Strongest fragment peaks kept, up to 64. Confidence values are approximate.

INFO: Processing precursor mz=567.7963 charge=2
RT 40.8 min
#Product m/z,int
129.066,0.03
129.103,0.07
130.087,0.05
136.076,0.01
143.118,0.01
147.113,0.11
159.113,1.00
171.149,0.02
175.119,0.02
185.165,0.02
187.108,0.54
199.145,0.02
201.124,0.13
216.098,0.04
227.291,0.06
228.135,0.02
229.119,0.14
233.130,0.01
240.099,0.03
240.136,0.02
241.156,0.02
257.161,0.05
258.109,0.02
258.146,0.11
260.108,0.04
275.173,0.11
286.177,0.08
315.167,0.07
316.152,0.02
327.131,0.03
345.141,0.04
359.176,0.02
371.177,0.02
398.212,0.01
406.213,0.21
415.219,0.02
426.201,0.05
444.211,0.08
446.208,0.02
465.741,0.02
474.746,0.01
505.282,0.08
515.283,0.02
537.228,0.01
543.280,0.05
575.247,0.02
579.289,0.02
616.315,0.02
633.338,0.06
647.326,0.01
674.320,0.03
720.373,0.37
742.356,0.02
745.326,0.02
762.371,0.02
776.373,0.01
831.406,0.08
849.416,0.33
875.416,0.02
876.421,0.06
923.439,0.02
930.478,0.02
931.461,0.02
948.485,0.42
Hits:
1) SVVESQVMQK | 0.99
Monoisotopic mass: 1133.5751 Da | Mass error: +2.6 ppm | Matched intensity: 87% | Bonds covered: 8 of 9 | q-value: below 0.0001 | Order taken from the database: S1-V2
Explained peaks: 147.113 -> y1; 275.173 -> y2; 406.213 -> y3; 505.282 -> y4; 633.338 -> y5; 720.373 -> y6; 849.416 -> y7; 948.485 -> y8; 474.746 -> y8++; 187.108 -> b2; 286.177 -> b3; 415.219 -> b4; 129.103 -> y1-H2O; 130.087 -> y1-NH3; 257.161 -> y2-H2O; 258.146 -> y2-NH3; 616.315 -> y5-NH3; 831.406 -> y7-H2O; 930.478 -> y8-H2O; 931.461 -> y8-NH3; 465.741 -> y8-H2O++; 159.113 -> a2; 171.149 -> internal VV-CO; 199.145 -> internal VV; 201.124 -> internal VE-CO; 216.098 -> internal SQ; 228.135 -> internal QV; 229.119 -> internal VE; 260.108 -> internal MQ; 315.167 -> internal SQV; 316.152 -> internal VES; 327.131 -> internal ESQ-H2O; 345.141 -> internal ESQ; 359.176 -> internal QVM; 444.211 -> internal VESQ; 446.208 -> internal SQVM

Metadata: The origin of the sample is Arabidopsis thaliana. Sample conditions: strain: Col-0; material: seedlings, 7-day-old; extract: streptavidin pull-down of biotinylated proteins, on-bead trypsin digest. The sample was digested using trypsin. Instrument = Orbitrap Exploris 480; fragmentation = HCD.